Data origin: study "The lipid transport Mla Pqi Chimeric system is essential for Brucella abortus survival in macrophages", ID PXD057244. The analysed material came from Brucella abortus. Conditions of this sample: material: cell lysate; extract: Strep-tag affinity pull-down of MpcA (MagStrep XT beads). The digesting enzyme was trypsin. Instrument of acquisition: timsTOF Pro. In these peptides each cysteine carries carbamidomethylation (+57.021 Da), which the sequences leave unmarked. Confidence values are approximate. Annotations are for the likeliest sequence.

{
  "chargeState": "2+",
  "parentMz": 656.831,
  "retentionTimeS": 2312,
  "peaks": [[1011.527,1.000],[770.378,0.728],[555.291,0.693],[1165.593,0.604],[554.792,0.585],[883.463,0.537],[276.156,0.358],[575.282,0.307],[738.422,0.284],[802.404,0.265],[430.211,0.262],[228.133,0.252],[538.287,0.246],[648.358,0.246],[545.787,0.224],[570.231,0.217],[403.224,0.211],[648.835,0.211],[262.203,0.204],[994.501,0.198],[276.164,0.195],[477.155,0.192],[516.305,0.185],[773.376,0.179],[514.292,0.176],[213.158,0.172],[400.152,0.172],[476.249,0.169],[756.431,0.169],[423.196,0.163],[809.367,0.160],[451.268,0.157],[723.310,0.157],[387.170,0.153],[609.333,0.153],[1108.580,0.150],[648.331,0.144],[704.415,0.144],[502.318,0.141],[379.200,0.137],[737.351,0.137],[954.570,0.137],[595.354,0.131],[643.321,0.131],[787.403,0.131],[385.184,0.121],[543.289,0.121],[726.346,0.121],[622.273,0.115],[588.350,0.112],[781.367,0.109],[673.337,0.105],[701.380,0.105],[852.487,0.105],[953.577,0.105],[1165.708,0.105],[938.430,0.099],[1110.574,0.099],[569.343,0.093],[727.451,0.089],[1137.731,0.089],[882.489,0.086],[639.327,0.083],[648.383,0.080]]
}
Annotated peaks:
| m/z | ion |
|---|---|
| 276.156 | y2 +EK |
| 538.287 | y4 +YV |
| 639.327 | y5 +T |
| 770.378 | y6 +M |
| 883.463 | y7 +I |
| 1011.527 | y8 +Q |
| 1108.580 | y9 +P |
| 554.792 | y9++ |
| 1165.593 | y10 +G |
| 430.211 | b4 |
| 543.289 | b5 +I |
| 938.430 | b8 +MTY |
| 994.501 | y8-NH3 |
| 545.787 | y9-H2O++ |
| 648.331 | p-NH3++ |
| 555.291 | y9++ 13C |
| 648.835 | p-NH3++ 13C |
Likeliest peptide: FGPQIMTYVEK (99%)
PTMs: none
Molecular formula: C61H93N13O17S
Share of listed intensity explained: 46%
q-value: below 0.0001
Protein's organism: Brucella abortus
Precursor neutral mass: 1311.647 Da
Order not fixed by the main ion series: E10-K11